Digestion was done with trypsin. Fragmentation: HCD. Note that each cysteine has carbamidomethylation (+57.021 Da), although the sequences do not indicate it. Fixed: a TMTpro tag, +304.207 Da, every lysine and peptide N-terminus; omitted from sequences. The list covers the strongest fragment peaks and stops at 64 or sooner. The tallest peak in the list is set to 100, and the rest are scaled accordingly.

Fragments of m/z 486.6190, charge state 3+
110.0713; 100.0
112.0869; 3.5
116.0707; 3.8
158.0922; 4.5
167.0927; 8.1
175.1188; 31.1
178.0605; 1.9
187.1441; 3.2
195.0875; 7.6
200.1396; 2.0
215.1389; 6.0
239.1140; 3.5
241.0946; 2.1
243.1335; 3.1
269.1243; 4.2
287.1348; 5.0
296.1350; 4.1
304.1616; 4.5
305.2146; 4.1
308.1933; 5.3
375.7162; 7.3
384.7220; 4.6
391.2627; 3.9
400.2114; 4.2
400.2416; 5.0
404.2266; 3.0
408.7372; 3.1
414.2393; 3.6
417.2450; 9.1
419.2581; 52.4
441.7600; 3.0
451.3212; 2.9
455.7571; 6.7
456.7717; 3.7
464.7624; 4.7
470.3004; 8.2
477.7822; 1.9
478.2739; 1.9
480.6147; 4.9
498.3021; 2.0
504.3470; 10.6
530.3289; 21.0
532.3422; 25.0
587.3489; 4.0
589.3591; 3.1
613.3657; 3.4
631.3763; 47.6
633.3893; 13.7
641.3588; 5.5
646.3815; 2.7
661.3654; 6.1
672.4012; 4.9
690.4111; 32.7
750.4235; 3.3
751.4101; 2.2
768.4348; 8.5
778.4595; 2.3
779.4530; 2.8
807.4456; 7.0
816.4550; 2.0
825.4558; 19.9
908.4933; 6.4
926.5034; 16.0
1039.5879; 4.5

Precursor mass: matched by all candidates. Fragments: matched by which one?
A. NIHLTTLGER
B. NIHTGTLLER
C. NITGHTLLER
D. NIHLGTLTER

C. How many b and y ions match? 6 for A, 11 for B, 16 for C and 6 for D.

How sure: 99%
Matched peaks: 110.07 = immonium H; 112.09 = immonium R-NH3; 158.09 = y(1)-NH3+; 167.09 = int(GH-CO); 175.12 = y(1)+; 187.14 = int(IT-CO); 195.09 = int(GH); 215.14 = int(IT); 239.11 = int(HT); 243.13 = int(LE); 287.13 = y(2)-NH3+; 296.14 = int(TGH); 304.16 = y(2)+; 305.21 = intact tag; 375.72 = y(6)-H2O++; 384.72 = y(6)++; 391.26 = a(1)+; 404.23 = y(7)-H2O++; 414.24 = b(5)++; 417.25 = y(3)+; 419.26 = b(1)+; 455.76 = b(6)-H2O++; 464.76 = b(6)++; 480.61 = precursor-H2O+++; 504.35 = a(2)+; 530.33 = y(4)+; 532.34 = b(2)+; 613.37 = y(5)-H2O+; 631.38 = y(5)+; 633.39 = b(3)+; 672.40 = b(4)-H2O+; 690.41 = b(4)+; 750.42 = y(6)-H2O+; 751.41 = y(6)-NH3+; 768.43 = y(6)+; 807.45 = y(7)-H2O+; 825.46 = y(7)+; 908.49 = y(8)-H2O+; 926.50 = y(8)+; 1039.59 = y(9)+